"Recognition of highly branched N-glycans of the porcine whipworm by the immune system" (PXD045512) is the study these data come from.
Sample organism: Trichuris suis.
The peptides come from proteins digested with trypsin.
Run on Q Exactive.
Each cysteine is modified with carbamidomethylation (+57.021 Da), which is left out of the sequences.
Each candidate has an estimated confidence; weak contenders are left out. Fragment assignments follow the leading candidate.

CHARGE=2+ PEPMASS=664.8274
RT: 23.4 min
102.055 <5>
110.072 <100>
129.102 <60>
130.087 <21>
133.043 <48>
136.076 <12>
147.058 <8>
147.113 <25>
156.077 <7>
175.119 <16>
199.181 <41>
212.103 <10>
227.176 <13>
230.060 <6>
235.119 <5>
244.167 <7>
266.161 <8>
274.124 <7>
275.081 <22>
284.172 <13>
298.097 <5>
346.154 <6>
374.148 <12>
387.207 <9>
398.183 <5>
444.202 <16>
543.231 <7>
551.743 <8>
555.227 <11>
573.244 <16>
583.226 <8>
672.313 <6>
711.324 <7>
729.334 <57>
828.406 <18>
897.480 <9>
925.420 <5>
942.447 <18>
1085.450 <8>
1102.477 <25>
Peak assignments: {"110.072": "imm H", "129.102": "y1-H2O", "729.334": "y6", "133.043": "imm C(cam)", "199.181": "a2", "1102.477": "y9", "147.113": "y1", "275.081": "int CN", "130.087": "y1-NH3", "942.447": "y8", "828.406": "y7", "573.244": "y4", "444.202": "y3", "284.172": "y2", "227.176": "b2", "374.148": "int CNV", "387.207": "b3", "266.161": "y2-H2O", "551.743": "y9 2+", "1085.450": "y9-NH3", "543.231": "y9-NH3 2+", "274.124": "int LC", "711.324": "y6-H2O", "672.313": "y5", "298.097": "int CH", "925.420": "y8-NH3", "102.055": "imm E"}
Assignment: LLCNVGVECHK
Assignment confidence: secure
Mods: only the fixed ones
Elemental formula: C55H93N17O17S2
Calculated monoisotopic mass: 1327.6377 Da
Error: +1.9 ppm
Bond coverage: 9 of 10
Source protein: Uncharacterized protein (M513_01326, A0A085NS14)
Organism: Trichuris suis
Measured neutral mass: 1327.640 Da
Order not shown by the fragments: none